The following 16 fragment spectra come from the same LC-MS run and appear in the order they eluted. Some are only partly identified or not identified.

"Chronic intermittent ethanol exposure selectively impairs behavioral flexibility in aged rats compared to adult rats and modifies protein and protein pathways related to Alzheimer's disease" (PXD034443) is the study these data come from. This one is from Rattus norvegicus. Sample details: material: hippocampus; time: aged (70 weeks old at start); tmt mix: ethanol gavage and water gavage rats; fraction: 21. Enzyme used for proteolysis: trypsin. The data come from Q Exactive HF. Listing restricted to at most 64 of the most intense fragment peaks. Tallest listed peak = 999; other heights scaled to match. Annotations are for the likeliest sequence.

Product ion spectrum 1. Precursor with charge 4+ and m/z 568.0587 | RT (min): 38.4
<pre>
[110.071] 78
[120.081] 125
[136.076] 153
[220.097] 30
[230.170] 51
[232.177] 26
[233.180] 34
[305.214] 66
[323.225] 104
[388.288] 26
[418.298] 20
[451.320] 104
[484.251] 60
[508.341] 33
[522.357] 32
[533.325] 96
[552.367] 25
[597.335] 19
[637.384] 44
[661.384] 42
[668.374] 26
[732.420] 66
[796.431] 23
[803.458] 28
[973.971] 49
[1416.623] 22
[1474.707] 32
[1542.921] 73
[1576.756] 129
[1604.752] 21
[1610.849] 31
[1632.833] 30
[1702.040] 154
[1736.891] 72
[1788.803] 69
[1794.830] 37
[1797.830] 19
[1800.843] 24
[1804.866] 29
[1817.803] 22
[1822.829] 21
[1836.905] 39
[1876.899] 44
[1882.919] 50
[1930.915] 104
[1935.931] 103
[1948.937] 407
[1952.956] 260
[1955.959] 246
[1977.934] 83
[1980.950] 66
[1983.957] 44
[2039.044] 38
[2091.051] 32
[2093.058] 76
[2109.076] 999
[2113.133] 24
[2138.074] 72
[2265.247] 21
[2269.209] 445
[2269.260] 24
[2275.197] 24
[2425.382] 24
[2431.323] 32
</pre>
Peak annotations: y1 = 451.320; y2 = 508.341; y3 = 637.384; y10 = 1736.891; b1 = 418.298; b2 = 533.325; b9 = 1632.833; prec = 2269.209; whole tag = 305.214
Peptide call: [TMTpro]-IDASK[TMTpro]NEEDEGK[TMTpro] and a sodium ion in place of a proton (+21.982 Da), position not fixed by the fragments
Assignment confidence: 40%
Other possibilities: n/a

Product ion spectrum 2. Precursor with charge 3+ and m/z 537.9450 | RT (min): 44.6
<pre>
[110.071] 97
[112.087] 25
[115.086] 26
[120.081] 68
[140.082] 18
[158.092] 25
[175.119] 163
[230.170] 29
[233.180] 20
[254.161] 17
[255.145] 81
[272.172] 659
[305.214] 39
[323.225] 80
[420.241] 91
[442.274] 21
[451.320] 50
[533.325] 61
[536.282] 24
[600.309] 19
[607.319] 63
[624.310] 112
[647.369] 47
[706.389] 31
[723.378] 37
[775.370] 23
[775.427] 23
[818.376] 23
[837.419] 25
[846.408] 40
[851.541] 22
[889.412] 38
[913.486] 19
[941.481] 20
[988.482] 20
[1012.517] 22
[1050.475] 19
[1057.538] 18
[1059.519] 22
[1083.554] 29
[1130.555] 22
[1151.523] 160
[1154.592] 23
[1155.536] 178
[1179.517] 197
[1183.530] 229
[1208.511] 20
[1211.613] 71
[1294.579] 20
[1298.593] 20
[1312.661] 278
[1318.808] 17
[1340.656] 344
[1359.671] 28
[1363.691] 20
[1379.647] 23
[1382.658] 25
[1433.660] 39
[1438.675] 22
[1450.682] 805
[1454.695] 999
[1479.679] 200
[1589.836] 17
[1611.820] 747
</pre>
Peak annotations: none made
Peptide call: no confident match

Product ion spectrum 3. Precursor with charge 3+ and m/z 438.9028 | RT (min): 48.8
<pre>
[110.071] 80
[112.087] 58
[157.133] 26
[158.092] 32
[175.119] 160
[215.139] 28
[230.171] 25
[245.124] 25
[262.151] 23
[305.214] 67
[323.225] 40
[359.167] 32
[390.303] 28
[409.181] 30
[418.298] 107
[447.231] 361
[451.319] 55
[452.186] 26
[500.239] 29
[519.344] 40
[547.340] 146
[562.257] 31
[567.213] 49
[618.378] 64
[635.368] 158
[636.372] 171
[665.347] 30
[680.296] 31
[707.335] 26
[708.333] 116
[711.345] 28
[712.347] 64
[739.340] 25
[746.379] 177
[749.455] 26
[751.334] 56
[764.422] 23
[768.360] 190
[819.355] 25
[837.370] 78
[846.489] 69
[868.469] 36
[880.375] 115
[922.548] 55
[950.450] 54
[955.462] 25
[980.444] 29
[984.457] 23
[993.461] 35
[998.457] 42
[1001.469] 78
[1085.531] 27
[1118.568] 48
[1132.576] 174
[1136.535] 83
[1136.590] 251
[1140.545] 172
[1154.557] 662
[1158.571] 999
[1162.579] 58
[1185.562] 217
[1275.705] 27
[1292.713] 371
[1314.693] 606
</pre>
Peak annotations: y1 = 175.119; y2 = 262.151; y4 = 447.231; y7 = 768.360; b1 = 418.298; b2 = 547.340; b3 = 618.378; b5 = 868.469; y1-NH3 = 158.092; y2-NH3 = 245.124; y3-NH3 = 359.167; y5-NH3 = 567.213; y6-NH3 = 680.296; y7-NH3 = 751.334; y8-NH3 = 880.375; a1 = 390.303; a2 = 519.344; prec = 1314.693; imm R-NH3 = 112.087; whole tag = 305.214
Peptide call: [TMTpro]-LEALDANSR with a sodium ion in place of a proton (+21.982 Da); the site is not settled
Assignment confidence: 90%
Other possibilities: n/a
Protein's organism: Rattus norvegicus

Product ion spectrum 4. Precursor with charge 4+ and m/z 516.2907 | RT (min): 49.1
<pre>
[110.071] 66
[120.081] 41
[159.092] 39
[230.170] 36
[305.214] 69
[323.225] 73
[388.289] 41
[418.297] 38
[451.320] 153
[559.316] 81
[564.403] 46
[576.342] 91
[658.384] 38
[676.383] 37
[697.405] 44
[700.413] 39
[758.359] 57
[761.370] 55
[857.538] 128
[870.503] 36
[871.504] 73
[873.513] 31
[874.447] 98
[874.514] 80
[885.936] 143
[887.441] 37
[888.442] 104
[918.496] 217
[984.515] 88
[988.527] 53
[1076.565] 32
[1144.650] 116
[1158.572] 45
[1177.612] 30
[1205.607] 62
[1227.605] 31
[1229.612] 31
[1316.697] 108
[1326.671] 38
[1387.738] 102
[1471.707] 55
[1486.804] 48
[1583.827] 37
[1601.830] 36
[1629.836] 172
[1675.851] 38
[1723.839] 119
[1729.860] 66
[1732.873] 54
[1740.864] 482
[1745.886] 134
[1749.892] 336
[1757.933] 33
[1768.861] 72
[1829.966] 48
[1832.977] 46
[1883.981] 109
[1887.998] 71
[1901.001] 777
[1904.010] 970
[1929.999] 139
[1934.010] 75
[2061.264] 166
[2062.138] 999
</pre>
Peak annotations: none made
Peptide call: no reliable match

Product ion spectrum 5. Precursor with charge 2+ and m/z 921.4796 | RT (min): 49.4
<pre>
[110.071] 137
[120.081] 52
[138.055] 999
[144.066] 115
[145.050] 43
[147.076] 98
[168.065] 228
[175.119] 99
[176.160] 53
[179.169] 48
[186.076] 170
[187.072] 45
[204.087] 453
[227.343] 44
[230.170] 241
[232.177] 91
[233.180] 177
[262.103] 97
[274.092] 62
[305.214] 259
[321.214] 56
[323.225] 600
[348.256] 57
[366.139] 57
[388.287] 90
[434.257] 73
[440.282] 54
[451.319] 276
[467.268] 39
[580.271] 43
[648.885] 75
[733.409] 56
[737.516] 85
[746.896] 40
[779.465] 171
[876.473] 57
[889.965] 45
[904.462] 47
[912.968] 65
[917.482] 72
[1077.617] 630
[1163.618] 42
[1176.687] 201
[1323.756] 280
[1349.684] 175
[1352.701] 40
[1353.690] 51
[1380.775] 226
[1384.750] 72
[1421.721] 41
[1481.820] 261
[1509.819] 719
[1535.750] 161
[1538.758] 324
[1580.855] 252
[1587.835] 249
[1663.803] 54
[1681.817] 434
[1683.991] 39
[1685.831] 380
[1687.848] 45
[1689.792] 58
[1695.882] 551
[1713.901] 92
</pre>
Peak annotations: y1 = 147.076; y2 = 262.103; b1 = 737.516; b4 = 1077.617; b5 = 1176.687; b6 = 1323.756; b7 = 1380.775; b8 = 1509.819; b9 = 1580.855; b10 = 1695.882; b8-NH3(2+) = 746.896; a8 = 1481.820; prec-NH3(2+) = 912.968; imm F = 120.081; whole tag = 305.214
Peptide call: [TMTpro]-K[TMTpro]QN[Ammonia-loss]DVFGEADQ
Assignment confidence: 55%
Other possibilities: [TMTpro]-K[TMTpro]Q[Ammonia-loss]NDVFGEADQ (20%)
Too few site-determining ions to place the modification firmly.

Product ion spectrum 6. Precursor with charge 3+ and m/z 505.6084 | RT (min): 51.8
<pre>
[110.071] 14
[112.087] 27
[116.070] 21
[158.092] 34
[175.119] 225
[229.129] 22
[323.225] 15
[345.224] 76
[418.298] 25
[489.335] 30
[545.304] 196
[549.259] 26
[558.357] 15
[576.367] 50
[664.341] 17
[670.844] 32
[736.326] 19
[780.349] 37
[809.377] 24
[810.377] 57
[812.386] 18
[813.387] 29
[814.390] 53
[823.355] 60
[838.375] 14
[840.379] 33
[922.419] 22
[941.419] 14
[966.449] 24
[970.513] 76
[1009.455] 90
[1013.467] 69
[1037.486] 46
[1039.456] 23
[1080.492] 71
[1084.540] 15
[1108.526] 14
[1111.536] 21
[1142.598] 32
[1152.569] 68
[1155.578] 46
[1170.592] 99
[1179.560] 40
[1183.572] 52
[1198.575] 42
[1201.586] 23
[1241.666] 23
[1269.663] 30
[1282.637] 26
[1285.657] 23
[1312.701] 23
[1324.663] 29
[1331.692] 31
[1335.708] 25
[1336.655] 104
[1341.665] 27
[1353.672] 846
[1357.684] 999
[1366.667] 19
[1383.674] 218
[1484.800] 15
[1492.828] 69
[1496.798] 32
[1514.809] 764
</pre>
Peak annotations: y1 = 175.119; y3 = 345.224; y5 = 545.304; y8 = 840.379; y11(2+) = 549.259; b1 = 418.298; b2 = 489.335; b3 = 576.367; b7 = 970.513; b9 = 1170.592; b10 = 1269.663; y1-NH3 = 158.092; y2-NH3 = 229.129; y7-NH3 = 736.326; y8-NH3 = 823.355; y9-NH3 = 922.419; y10-NH3 = 1009.455; y11-NH3 = 1080.492; b3-H2O = 558.357; a9 = 1142.598; a10 = 1241.666; prec = 1514.809; imm R-NH3 = 112.087
Peptide call: [TMTpro]-LASVSADAEVAR + a sodium ion in place of a proton (+21.982 Da) (site open)
Assignment confidence: 90%
Other possibilities: n/a
Protein's organism: Rattus norvegicus

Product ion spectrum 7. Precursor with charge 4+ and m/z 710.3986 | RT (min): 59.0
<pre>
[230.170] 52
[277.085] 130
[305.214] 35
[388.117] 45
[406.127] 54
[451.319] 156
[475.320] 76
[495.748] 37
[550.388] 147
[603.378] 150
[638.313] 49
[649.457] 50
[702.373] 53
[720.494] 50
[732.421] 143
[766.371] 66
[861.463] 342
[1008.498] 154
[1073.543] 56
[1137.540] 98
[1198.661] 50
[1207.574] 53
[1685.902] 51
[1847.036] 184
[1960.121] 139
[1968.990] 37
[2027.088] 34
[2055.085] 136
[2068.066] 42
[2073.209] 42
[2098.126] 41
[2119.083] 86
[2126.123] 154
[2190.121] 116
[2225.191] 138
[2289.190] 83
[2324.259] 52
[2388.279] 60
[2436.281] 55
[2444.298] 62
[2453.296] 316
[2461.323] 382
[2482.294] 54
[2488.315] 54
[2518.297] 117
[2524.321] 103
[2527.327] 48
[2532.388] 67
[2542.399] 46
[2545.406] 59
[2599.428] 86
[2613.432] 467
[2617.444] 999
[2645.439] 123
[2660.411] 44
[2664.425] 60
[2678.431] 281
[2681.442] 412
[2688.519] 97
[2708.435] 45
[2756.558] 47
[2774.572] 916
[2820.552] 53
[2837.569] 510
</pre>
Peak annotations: y1 = 451.319; y2 = 550.388; y3 = 649.457; y4 = 720.494; y8 = 1198.661; y11 = 1847.036; y12 = 1960.121; y13 = 2073.209; b3 = 638.313; b4 = 766.371; b13 = 2119.083; b14 = 2190.121; b15 = 2289.190; b4-CH4SO = 702.373; b13-CH4SO = 2055.085; b14-CH4SO = 2126.123; b15-CH4SO = 2225.191; b16-CH4SO = 2324.259; whole tag = 305.214
Peptide call: [TMTpro]-EGM[Oxidation]QLISEK[TMTpro]PETEAVVK[TMTpro] with a sodium ion in place of a proton (+21.982 Da) (unlocalised)
Assignment confidence: 90%
Other possibilities: n/a
Protein's organism: Rattus norvegicus

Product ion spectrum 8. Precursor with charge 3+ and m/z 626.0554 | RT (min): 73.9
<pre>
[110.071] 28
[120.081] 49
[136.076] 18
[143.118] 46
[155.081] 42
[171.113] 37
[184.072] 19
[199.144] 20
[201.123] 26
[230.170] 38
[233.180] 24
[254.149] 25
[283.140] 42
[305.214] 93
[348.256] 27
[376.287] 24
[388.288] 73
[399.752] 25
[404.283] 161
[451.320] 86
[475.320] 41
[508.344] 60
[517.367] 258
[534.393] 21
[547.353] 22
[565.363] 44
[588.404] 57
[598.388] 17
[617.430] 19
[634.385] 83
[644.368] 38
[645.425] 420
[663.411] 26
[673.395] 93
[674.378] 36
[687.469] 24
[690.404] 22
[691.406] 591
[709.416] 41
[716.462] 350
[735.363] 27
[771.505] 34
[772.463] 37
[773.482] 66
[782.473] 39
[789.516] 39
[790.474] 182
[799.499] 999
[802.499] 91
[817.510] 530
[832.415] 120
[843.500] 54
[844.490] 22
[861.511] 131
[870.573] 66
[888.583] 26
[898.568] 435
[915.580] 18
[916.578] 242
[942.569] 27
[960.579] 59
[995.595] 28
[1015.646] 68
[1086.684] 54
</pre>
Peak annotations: y1 = 451.320; y2 = 508.344; y3 = 565.363; y4 = 634.385; y5 = 691.406; y6 = 790.474; y7 = 861.511; y8 = 960.579; b1 = 404.283; b2 = 517.367; b3 = 645.425; b4 = 716.462; b5 = 817.510; b6 = 916.578; b7 = 1015.646; b8 = 1086.684; y3-H2O = 547.353; y5-H2O = 673.395; y5-NH3 = 674.378; y6-H2O = 772.463; y7-H2O = 843.500; y7-NH3 = 844.490; y8-H2O = 942.569; b5-H2O = 799.499; b6-H2O = 898.568; a1 = 376.287; a3 = 617.430; a5 = 789.516; a6 = 888.583; internal-VA-CO = 143.118; internal-VA = 171.113; internal-GS[Dehydrated]G = 184.072; internal-VV = 199.144; internal-TV = 201.123; internal-VGS[Dehydrated]G = 283.140; whole tag = 305.214
Peptide call: [TMTpro]-VLQATVVAVGS[Dehydrated]GGK[TMTpro]
Assignment confidence: 90%
Other possibilities: n/a
Mods: a TMTpro tag on the N-terminus, dehydration on S11 and a TMTpro tag on K14; Mass error: +0.3 ppm; Protein's organism: Rattus norvegicus

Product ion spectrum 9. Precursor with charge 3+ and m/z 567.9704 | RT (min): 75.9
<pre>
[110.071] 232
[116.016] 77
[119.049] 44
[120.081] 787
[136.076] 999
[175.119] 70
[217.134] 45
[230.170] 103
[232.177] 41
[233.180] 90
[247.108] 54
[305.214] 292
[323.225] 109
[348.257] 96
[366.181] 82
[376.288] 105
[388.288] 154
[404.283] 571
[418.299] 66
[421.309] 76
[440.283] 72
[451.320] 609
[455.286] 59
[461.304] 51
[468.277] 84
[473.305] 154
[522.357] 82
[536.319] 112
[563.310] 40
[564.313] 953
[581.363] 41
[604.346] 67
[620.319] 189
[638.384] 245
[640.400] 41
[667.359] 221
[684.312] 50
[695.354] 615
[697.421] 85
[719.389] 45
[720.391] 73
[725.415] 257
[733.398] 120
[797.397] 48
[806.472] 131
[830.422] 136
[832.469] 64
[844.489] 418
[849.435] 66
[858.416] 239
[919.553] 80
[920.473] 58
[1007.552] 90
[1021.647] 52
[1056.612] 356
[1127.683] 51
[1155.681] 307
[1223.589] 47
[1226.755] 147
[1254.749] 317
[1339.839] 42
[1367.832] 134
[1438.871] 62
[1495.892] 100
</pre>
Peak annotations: y1 = 451.320; y3 = 697.421; y4 = 844.489; y5 = 1007.552; b1 = 404.283; b2 = 564.313; b3 = 695.354; b4 = 858.416; a1 = 376.288; a2 = 536.319; a3 = 667.359; a4 = 830.422; internal-T[Dehydrated]Y = 247.108; imm F = 120.081; imm Y = 136.076; whole tag = 305.214
Peptide call: [TMTpro]-VC[Carbamidomethyl]MYFT[Dehydrated]YK[TMTpro]
Assignment confidence: 85%
Other possibilities: n/a
Mods: a TMTpro tag on the N-terminus, carbamidomethylation on C2, dehydration on T6 and a TMTpro tag on K8; Mass error: -1.3 ppm

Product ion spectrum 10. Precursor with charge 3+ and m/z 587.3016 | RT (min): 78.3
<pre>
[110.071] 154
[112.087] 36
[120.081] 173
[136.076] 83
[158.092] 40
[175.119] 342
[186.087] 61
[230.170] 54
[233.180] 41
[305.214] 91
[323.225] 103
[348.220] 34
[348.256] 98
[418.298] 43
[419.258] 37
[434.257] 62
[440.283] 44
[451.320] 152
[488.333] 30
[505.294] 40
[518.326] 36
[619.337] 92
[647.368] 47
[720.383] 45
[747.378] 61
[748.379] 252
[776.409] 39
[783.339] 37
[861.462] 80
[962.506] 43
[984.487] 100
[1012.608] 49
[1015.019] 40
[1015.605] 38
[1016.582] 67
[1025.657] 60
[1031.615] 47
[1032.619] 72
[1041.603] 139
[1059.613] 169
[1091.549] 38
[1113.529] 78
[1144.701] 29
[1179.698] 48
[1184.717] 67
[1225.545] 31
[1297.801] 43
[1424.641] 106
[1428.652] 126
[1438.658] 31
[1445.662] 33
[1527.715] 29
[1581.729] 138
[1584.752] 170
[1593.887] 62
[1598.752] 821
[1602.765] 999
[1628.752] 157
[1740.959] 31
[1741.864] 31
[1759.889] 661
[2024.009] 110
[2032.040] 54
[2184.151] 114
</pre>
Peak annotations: y1 = 175.119; y8 = 984.487; y9 = 1113.529; b1 = 419.258; b2 = 518.326; b3 = 647.368; b4 = 776.409; y1-NH3 = 158.092; y6-NH3 = 783.339; y10-NH3 = 1225.545; prec = 1759.889; imm R-NH3 = 112.087; imm F = 120.081; whole tag = 305.214
Peptide call: [TMTpro]-NVEEAINFINDR plus a sodium ion in place of a proton (+21.982 Da), site not determined
Assignment confidence: 40%
Other possibilities: n/a

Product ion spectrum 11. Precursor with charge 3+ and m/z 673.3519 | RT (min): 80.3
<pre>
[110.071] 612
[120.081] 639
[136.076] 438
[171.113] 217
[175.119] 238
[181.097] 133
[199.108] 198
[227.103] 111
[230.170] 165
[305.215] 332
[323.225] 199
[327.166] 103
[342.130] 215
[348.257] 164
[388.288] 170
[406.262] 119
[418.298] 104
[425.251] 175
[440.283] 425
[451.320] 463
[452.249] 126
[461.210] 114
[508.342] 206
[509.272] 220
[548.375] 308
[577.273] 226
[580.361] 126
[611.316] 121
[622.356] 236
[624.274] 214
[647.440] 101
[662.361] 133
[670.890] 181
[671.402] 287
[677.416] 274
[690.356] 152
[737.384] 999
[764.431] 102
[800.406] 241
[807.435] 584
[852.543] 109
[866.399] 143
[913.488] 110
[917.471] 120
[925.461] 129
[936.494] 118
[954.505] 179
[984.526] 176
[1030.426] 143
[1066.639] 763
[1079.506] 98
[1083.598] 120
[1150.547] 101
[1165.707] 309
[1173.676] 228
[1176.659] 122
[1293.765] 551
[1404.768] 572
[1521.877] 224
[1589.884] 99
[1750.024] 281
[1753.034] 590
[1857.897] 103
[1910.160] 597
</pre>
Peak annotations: y4 = 425.251; y6 = 611.316; y8 = 807.435; y9 = 954.505; b1 = 452.249; b2 = 509.272; b3 = 622.356; b4 = 737.384; y9-H2O = 936.494; b6-H2O = 917.471; internal-PTQ = 327.166; internal-PVGEHG = 577.273; imm H = 110.071; imm F = 120.081; whole tag = 305.215
Peptide call: [TMTpro]-M[Oxidation]GLDPTQFPVGEHGIV picked at isotope +1
Assignment confidence: 99%
Other possibilities: n/a
Mods: a TMTpro tag on the N-terminus and oxidation on M1; Protein's organism: Rattus norvegicus

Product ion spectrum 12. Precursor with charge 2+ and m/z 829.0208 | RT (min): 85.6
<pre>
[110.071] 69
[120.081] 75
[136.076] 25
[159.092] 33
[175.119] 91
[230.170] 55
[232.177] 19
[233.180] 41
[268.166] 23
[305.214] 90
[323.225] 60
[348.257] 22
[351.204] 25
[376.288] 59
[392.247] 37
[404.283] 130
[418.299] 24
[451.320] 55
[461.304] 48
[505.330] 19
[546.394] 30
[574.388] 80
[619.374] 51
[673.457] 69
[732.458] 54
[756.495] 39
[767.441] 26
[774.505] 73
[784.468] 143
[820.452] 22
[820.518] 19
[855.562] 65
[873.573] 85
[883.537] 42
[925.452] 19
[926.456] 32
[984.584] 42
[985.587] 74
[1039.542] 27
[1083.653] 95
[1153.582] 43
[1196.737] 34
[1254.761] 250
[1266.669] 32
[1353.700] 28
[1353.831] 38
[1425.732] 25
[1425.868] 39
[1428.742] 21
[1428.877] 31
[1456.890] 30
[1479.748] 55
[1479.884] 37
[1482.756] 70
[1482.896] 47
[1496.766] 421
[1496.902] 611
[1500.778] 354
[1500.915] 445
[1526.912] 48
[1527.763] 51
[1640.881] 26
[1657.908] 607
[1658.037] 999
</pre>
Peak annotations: y1 = 175.119; y8 = 784.468; y9 = 883.537; y10 = 984.584; y11 = 1083.653; y12 = 1196.737; b1 = 404.283; b2 = 461.304; b3 = 574.388; b4 = 673.457; b5 = 774.505; b6 = 873.573; y8-NH3 = 767.441; b5-H2O = 756.495; b6-H2O = 855.562; a1 = 376.288; a3 = 546.394; whole tag = 305.214
Peptide call: [TMTpro]-VGLVTVPVATLAGR
Assignment confidence: 99%
Other possibilities: n/a
Mods: a TMTpro tag on the N-terminus; Mass error: +0.7 ppm; Cleavage: one end was not made by the enzyme

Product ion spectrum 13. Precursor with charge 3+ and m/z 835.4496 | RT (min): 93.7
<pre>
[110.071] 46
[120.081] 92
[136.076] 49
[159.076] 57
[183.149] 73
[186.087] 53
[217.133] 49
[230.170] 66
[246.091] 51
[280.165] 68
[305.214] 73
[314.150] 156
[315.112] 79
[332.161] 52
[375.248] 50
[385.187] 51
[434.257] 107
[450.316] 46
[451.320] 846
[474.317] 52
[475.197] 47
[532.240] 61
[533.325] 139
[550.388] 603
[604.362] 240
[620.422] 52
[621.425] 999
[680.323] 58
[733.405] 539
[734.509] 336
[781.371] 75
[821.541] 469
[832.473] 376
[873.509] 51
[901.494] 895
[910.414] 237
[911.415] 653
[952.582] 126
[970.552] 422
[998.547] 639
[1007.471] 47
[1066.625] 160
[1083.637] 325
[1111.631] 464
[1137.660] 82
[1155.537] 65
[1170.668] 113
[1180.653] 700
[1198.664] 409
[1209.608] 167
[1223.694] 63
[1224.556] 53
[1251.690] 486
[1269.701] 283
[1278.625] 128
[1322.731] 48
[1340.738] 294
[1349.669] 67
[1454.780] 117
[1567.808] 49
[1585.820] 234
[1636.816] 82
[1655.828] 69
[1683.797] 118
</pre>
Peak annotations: y1 = 451.320; y2 = 550.388; y3 = 621.425; y4 = 734.509; y5 = 821.541; y6 = 952.582; y7 = 1066.625; y8 = 1137.660; b1 = 434.257; b2 = 533.325; b3 = 604.362; b4 = 733.405; b5 = 832.473; b8 = 1209.608; b13 = 1683.797; y13-NH3 = 1655.828; b6-H3PO4 = 901.494; b7-H3PO4 = 998.547; b8-H3PO4 = 1111.631; b9-H3PO4 = 1198.664; b9-H2O = 1278.625; b10-H3PO4 = 1269.701; b10-H2O = 1349.669; b11-H3PO4 = 1340.738; b12-H3PO4 = 1454.780; b13-H3PO4 = 1585.820; internal-SA = 159.076; internal-AN = 186.087; internal-NM = 246.091; internal-MSI-H2O = 314.150; internal-MSI = 332.161; whole tag = 305.214
Peptide call: [TMTpro]-EVAEVS[Phospho]PLSAANMSIAVK[TMTpro]
Assignment confidence: 98%
Other possibilities: n/a
Mods: a TMTpro tag on the N-terminus, phosphorylation on S6 and a TMTpro tag on K18; Mass error: +0.6 ppm; Protein's organism: Rattus norvegicus

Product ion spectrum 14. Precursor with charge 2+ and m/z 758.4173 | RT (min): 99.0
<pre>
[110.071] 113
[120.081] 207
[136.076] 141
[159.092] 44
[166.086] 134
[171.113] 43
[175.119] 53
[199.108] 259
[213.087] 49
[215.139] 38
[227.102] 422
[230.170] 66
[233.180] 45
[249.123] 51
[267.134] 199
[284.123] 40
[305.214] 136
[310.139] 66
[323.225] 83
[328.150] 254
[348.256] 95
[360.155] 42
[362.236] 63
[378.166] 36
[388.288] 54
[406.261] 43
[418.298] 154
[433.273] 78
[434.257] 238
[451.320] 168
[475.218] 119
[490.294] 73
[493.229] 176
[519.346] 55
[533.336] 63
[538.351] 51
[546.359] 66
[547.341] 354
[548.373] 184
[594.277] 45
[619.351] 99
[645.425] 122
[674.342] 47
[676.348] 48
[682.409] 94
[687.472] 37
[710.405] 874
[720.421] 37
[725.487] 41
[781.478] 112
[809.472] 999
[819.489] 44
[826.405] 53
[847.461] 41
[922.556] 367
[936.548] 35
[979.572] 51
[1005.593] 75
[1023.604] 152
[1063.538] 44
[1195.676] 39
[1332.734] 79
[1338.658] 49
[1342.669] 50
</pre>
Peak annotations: y1 = 166.086; y2 = 267.134; y4 = 493.229; y5 = 594.277; b1 = 434.257; b2 = 547.341; b3 = 710.405; b4 = 809.472; b5 = 922.556; b6 = 1023.604; y2-H2O = 249.123; y3-H2O = 378.166; y4-H2O = 475.218; b6-H2O = 1005.593; b9-H2O = 1332.734; a1 = 406.261; a2 = 519.346; a3 = 682.409; a4 = 781.478; internal-TP-CO = 171.113; internal-TP = 199.108; internal-IT = 215.139; internal-PE = 227.102; internal-TPE-H2O = 310.139; internal-TPE = 328.150; imm F = 120.081; imm Y = 136.076; whole tag = 305.214
Peptide call: [TMTpro]-EIYVITPETF
Assignment confidence: 99%
Other possibilities: n/a
Mods: a TMTpro tag on the N-terminus; Mass error: +0.5 ppm; Protein's organism: Rattus norvegicus; Cleavage: one end was not made by the enzyme

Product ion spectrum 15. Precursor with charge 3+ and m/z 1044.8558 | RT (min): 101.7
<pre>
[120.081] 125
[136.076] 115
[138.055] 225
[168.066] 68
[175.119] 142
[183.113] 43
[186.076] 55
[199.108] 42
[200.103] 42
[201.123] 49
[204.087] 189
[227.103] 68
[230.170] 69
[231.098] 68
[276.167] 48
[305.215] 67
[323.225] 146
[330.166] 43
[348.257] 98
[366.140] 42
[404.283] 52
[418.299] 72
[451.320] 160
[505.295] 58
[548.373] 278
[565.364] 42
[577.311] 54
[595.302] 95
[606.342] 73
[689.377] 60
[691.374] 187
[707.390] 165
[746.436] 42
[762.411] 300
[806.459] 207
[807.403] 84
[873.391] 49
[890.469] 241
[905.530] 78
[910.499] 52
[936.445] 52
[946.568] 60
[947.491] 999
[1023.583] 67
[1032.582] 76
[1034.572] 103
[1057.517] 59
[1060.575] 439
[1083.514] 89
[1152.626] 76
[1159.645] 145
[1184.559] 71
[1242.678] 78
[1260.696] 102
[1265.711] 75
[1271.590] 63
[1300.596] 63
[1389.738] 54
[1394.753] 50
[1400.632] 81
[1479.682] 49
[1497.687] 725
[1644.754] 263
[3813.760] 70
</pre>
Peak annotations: y1 = 175.119; y2 = 276.167; y4 = 577.311; y6 = 807.403; y7 = 936.445; y8 = 1083.514; y9 = 1184.559; y10 = 1271.590; y11 = 1400.632; y12 = 1497.687; y13 = 1644.754; b2 = 505.295; b3 = 691.374; b4 = 762.411; b5 = 890.469; b6 = 947.491; b7 = 1060.575; b8 = 1159.645; b9 = 1260.696; b10 = 1389.738; y12-H2O = 1479.682; b9-H2O = 1242.678; a7 = 1032.582; internal-VT-H2O = 183.113; internal-PE-CO = 199.108; internal-AQ = 200.103; internal-VT = 201.123; internal-PE = 227.103; internal-TE = 231.098; internal-VTE = 330.166; imm F = 120.081; whole tag = 305.215
Peptide call: [TMTpro]-EAWAQGLVTEVFPESTFETEVW[Oxidation]TR
Assignment confidence: 75%
Other possibilities: n/a

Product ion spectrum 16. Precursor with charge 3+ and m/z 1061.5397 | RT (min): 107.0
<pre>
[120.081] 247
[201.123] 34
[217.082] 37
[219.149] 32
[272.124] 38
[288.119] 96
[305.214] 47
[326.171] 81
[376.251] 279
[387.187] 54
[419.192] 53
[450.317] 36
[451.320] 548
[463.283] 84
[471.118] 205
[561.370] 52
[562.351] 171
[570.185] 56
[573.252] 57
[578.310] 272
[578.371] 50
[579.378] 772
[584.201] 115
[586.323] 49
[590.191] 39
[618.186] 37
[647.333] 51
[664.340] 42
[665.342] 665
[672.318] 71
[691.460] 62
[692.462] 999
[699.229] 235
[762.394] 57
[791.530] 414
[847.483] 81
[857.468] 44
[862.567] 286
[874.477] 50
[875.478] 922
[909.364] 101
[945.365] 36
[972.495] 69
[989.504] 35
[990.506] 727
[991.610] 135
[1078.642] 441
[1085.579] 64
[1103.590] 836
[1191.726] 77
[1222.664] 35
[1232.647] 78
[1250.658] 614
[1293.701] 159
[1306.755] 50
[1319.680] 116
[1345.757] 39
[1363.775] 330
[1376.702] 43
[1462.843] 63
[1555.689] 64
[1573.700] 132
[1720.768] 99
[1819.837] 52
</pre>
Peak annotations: y1 = 451.320; y2 = 579.378; y3 = 692.462; y4 = 791.530; y5 = 862.567; y6 = 991.610; y7 = 1078.642; y8 = 1191.726; y9 = 1306.755; y10 = 1363.775; y11 = 1462.843; b1 = 376.251; b2 = 463.283; b3 = 578.310; b4 = 665.342; b5 = 762.394; b6 = 875.478; b7 = 990.506; b8 = 1103.590; b9 = 1250.658; b12 = 1573.700; b13 = 1720.768; b14 = 1819.837; y2-H2O = 561.370; y2-NH3 = 562.351; y10-H2O = 1345.757; b4-H2O = 647.333; b6-H2O = 857.468; b7-H2O = 972.495; b8-H2O = 1085.579; b9-H2O = 1232.647; b12-H2O = 1555.689; a6 = 847.483; a9 = 1222.664; internal-IS = 201.123; internal-SE = 217.082; internal-VGD = 272.124; internal-SEA = 288.119; internal-PID = 326.171; internal-SEAV = 387.187; internal-GDFV = 419.192; internal-FC[Trioxidation]GD = 471.118; internal-PIDLF = 586.323; imm F = 120.081; whole tag = 305.214
Peptide call: [TMTpro]-ASDSPIDLFC[Trioxidation]GDFVGDISEAVIQK[TMTpro]
Assignment confidence: 85%
Other possibilities: n/a
Mods: a TMTpro tag on the N-terminus, trioxidation on C10 and a TMTpro tag on K24; Mass error: -0.4 ppm; Protein's organism: Rattus norvegicus